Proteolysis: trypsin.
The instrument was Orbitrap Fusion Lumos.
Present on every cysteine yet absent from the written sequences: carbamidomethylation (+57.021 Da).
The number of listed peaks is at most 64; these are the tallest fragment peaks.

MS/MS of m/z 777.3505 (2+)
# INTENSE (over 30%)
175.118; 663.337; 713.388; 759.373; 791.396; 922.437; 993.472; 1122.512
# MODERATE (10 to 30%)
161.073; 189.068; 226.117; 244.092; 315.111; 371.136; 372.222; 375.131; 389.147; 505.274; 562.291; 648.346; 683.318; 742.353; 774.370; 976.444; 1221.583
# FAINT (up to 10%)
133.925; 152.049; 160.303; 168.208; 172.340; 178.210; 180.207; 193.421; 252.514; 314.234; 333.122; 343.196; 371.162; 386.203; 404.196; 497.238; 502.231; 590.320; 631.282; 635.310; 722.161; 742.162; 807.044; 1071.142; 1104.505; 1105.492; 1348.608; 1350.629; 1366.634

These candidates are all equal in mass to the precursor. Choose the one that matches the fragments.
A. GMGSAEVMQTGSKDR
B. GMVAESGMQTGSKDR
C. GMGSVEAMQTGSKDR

Candidate C, GMGSVEAMQTGSKDR. Ion matches (b and y): 10 for A, 8 for B and 13 for C.

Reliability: confident
Interpreted peaks: a2+ at 161.073, y1+ at 175.118, b2+ at 189.068, b4-H2O+ at 315.111, b4+ at 333.122, y9++ at 497.238, y4+ at 505.274, y5+ at 562.291, y6+ at 663.337, y13++ at 683.318, y7-NH3+ at 774.370, y7+ at 791.396, y8+ at 922.437, y9-NH3+ at 976.444, y9+ at 993.472, y10-H2O+ at 1104.505, y10-NH3+ at 1105.492, y10+ at 1122.512, y11+ at 1221.583, y13-NH3+ at 1348.608